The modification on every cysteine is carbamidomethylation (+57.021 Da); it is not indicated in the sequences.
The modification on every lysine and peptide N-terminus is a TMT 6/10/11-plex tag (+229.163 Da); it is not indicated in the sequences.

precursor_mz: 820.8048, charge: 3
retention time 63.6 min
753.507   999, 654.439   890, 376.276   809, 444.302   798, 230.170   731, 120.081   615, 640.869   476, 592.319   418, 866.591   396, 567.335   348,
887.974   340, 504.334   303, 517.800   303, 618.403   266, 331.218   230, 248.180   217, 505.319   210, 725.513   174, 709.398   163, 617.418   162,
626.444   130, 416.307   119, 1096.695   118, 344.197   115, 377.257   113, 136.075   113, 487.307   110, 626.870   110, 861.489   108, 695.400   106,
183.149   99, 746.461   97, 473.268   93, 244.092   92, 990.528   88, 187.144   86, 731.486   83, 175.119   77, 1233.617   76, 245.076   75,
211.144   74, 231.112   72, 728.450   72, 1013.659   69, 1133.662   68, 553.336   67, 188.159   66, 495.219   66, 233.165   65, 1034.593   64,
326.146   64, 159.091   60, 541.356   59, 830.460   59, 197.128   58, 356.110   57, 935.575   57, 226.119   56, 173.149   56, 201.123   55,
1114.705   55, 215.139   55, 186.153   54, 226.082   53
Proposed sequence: TIPLVLFTINEEDELQK (very high)
Modified residues: only the fixed ones | Chemical formula: C107[13C]8H188N22[15N]2O34 | Calculated monoisotopic mass: 2459.3929 Da | Intensity explained: 63% | Order not fixed by the main ion series: N10-E11
Fragment matches: b5 753.51, b4 654.44, y1 376.28, b2 444.30, whole tag 230.17, imm. F 120.08, b6 866.59, y2 504.33, b1 331.22, a5 725.51, y3 617.42, a4 626.44, a2 416.31, b8-18 1096.70, y2-17 487.31, y5 861.49, int. IP-28 183.15, y4 746.46, int. NE 244.09, y6 990.53, int. TI-28 187.14, y8 1233.62, int. ED 245.08, int. IP 211.14, y4-18 728.45, b7 1013.66, b3 541.36, int. TI-18 197.13, b8 1114.71, int. TI 215.14, int. NE-18 226.08

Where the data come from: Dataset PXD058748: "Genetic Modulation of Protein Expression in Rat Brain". Sample origin: Rattus norvegicus. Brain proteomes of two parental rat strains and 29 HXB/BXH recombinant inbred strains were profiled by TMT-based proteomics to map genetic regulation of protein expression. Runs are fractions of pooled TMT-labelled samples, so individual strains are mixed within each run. Recorded for this sample: material: whole brain. Digested with trypsin. Mass spectrometer: Orbitrap Fusion. Fragmentation method: HCD.